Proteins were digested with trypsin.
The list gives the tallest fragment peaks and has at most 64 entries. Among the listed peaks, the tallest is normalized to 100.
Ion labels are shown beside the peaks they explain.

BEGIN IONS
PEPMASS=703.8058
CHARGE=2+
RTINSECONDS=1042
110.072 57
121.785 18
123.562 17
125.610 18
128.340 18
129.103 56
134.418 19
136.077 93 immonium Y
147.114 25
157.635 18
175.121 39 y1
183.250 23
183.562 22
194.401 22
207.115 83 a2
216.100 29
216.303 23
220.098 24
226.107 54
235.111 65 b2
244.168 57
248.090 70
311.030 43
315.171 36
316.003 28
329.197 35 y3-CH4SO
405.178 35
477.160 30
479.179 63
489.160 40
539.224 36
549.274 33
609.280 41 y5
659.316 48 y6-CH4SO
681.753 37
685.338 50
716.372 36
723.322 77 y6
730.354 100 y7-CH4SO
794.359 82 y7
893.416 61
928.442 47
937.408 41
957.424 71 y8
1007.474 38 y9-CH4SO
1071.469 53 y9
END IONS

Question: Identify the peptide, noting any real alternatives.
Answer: YATNYANSEAM[+15.9949]R
Confidence: 99%

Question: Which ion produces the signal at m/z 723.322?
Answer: m/z 723.322 is y6: the last 6 residues (NSEAMR), charge 1+.

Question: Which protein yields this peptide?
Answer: Trans-1,2-dihydrobenzene-1,2-diol dehydrogenase (Dmel\CG3609, Q9VQB4), residues 276 to 287.

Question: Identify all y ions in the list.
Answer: y1, y5, y6, y7, y8 and y9.

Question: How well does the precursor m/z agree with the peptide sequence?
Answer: With a calculated m/z of 703.8039, the error comes to +2.7 ppm.